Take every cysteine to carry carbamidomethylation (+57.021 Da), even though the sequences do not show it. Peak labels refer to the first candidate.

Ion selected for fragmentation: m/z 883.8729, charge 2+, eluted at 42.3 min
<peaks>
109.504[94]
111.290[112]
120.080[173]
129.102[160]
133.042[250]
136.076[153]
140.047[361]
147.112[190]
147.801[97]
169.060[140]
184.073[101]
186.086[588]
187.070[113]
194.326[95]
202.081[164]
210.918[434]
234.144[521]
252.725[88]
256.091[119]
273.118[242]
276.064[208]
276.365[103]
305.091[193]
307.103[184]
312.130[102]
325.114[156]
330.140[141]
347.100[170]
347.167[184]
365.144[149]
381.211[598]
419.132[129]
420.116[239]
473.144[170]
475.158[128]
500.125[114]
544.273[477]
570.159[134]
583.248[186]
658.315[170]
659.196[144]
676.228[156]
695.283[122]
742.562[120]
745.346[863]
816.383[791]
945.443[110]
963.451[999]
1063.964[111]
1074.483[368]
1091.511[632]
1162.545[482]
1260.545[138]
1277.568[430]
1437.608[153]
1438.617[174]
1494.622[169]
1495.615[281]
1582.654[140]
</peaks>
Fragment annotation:
963.451 y8
745.346 y6
816.383 y7
1091.511 y9
381.211 y3
186.086 b2
234.144 y2
1162.545 y10
544.273 y4
1277.568 y11
1074.483 y9-NH3
1495.615 y13+i
133.042 immonium C(cam)
273.118 b3
420.116 internal SGCD
276.064 internal CD
305.091 internal SGC
147.112 y1
347.167 internal AQF
1438.617 y12+i
120.080 immonium F
347.100 internal CDA
658.315 y5
473.144 b5-NH3
1494.622 y13
202.081 internal NS
129.102 y1-H2O
676.228 b7
136.076 immonium Y
1437.608 y12
365.144 internal SNY
330.140 b4
169.060 b2-NH3
1260.545 y11-NH3
419.132 internal NSGC
475.158 internal CDAQ
256.091 b3-NH3
187.070 internal DA
945.443 y8-H2O
312.130 b4-H2O
Proposed sequence: ANSGCDAQFASNYFSK
Est. probability: 0.99
Modifications: only the fixed ones; Formula: C75H107N21O27S; Precursor mass error: -3.0 ppm; Backbone bonds with an ion: 14 of 15; Source protein: Melanotransferrin-like (LOC116303713, A0A6P8IS45); Order not shown by the fragments: A1-N2

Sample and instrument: organism=Actinia fragacea. The proteins had been digested by trypsin. MS instrument: Q Exactive HF.